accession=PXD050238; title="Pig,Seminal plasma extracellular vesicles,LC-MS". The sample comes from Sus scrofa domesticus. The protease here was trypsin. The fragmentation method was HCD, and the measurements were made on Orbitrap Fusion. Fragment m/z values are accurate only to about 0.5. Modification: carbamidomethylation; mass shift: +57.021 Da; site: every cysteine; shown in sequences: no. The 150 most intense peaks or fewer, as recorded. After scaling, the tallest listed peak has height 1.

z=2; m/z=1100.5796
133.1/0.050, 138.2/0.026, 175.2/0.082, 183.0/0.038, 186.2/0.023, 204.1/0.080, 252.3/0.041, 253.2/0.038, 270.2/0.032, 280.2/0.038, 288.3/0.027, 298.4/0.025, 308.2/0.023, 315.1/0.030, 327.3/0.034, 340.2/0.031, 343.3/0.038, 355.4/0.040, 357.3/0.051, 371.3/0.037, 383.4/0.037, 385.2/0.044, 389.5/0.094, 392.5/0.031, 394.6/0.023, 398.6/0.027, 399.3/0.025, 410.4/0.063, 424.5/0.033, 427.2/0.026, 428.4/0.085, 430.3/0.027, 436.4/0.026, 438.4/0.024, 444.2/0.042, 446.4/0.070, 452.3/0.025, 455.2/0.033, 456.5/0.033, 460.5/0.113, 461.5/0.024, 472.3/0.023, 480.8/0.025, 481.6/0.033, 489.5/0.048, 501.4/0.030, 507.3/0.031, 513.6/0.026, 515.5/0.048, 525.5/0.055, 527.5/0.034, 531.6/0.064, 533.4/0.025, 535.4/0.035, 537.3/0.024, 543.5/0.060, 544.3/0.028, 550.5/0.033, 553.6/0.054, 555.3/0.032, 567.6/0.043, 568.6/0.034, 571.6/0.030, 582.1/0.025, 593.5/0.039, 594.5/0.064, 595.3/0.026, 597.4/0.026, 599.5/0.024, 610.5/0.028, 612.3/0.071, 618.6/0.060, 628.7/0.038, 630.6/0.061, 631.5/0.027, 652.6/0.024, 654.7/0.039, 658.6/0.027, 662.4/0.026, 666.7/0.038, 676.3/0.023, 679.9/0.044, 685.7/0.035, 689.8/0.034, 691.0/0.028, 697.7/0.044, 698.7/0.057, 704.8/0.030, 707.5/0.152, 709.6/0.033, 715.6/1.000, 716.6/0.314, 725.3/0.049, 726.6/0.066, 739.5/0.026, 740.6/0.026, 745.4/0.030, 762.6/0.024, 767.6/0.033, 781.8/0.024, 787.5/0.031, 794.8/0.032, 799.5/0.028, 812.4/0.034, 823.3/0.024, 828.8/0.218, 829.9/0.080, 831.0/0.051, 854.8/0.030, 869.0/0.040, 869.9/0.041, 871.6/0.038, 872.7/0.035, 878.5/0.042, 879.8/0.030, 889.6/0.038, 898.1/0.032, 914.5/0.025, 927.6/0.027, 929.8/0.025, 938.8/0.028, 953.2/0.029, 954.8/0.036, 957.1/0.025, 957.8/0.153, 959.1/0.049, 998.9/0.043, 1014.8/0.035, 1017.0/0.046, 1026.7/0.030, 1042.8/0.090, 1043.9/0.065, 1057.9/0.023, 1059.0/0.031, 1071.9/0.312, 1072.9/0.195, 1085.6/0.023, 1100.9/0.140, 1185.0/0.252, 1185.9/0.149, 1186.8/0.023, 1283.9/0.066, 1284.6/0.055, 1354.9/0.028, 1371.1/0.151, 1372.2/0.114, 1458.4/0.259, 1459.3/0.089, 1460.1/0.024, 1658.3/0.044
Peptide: EASTGPSLSSVLNELPSAATLR, 0.99
Elemental formula: C93H158N26O35
Calculated mass: 2199.1383 Da
Precursor mass error: +2.9 ppm
Intensity explained: 44%
Backbone bonds with an ion: 13 of 21
Explained peaks: 175.2 -> y1 +R, 460.5 -> y4 +ATL, 531.6 -> y5 +A, 618.6 -> y6 +S, 715.6 -> y7 +P, 828.8 -> y8 +L, 957.8 -> y9 +E, 1071.9 -> y10 +N, 1185.0 -> y11 +L, 1283.9 -> y12 +V, 1371.1 -> y13 +S, 446.4 -> b5, 543.5 -> b6 +P, 513.6 -> y5-H2O, 428.4 -> b5-H2O, 525.5 -> b6-H2O, 1354.9 -> b14-H2O, 515.5 -> a6, 889.6 -> a10, 389.5 -> y3 or b4, 461.5 -> y4 isotope, 544.3 -> b6 isotope, 716.6 -> y7 isotope, 1072.9 -> y10 isotope, 1185.9 -> y11 isotope, 1372.2 -> y13 isotope